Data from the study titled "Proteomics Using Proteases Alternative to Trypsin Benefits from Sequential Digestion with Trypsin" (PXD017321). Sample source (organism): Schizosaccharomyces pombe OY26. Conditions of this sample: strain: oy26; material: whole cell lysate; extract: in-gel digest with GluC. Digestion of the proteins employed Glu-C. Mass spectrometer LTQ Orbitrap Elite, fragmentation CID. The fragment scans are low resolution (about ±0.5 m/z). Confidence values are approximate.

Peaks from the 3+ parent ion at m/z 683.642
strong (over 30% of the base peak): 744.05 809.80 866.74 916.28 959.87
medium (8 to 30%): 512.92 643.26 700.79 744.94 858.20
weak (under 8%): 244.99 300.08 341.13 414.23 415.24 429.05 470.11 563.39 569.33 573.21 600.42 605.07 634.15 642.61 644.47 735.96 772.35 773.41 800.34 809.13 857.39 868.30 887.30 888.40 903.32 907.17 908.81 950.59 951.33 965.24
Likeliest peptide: MSVNMSDFLHDQATRAPE, probability 0.99
Share of listed intensity explained: 82% | Backbone bonds with an ion: 13 of 17 | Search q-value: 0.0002 | Source protein: Probable 26S proteasome regulatory subunit rpn9 (rpn9, Q9US13) | Position in protein: 5-22 | Taxon: Schizosaccharomyces pombe
Ion assignments: y2 = 244.99, b3-H2O = 300.08, y9^2+ = 512.92, y10^2+ = 569.33, y5 = 573.21, y11^2+ = 643.26, y12^2+ = 700.79, y13^2+ = 744.05, y7 = 772.35, y7 iso1 = 773.41, y14^2+ = 809.80, b15-H2O^2+ or y15-NH3^2+ = 858.20, y15^2+ = 866.74, y8 = 887.30, y8 iso1 = 888.40, y16^2+ = 916.28, y17^2+ = 959.87